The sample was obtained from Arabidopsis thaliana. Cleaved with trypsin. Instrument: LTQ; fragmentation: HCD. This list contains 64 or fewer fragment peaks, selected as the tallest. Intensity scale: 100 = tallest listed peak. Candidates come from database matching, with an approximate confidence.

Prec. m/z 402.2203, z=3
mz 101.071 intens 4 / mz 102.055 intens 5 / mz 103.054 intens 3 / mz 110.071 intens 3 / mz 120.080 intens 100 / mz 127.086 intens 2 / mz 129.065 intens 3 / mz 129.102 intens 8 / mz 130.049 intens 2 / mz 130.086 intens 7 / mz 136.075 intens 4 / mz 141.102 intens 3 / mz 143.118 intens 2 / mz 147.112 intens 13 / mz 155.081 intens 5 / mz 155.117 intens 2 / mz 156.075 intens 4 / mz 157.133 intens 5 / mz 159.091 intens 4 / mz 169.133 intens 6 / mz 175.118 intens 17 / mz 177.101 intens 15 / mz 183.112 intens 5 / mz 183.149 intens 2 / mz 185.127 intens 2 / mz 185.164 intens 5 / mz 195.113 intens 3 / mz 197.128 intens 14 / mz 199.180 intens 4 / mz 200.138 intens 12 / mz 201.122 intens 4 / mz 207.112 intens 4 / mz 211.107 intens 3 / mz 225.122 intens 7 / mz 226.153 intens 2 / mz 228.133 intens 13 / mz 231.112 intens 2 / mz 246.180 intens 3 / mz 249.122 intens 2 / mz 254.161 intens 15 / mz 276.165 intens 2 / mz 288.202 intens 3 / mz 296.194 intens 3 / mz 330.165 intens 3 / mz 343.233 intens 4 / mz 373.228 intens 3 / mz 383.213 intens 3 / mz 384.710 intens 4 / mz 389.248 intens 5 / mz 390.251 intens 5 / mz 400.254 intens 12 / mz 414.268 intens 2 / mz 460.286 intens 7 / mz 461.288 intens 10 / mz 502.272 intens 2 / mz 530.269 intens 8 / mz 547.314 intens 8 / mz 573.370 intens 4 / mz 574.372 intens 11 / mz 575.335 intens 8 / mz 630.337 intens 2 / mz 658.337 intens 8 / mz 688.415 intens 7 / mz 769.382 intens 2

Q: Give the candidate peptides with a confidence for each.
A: RPFEQFGPVK - 0.99

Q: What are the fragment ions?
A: 101.071 = imm(Q), 102.055 = imm(E), 120.080 = imm(F), 127.086 = int GP-CO, 129.102 = y1-H2O, 130.086 = y1-NH3, 147.112 = y1, 155.081 = int GP, 169.133 = int PV-CO, 197.128 = int PV, 246.180 = y2, 254.161 = b2, 343.233 = y3, 400.254 = y4, 502.272 = a4, 530.269 = b4

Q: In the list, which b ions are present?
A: b2 and b4.

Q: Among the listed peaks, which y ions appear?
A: y1, y2, y3 and y4.

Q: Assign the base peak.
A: That peak, m/z 120.080, is imm(F): the immonium ion of phenylalanine.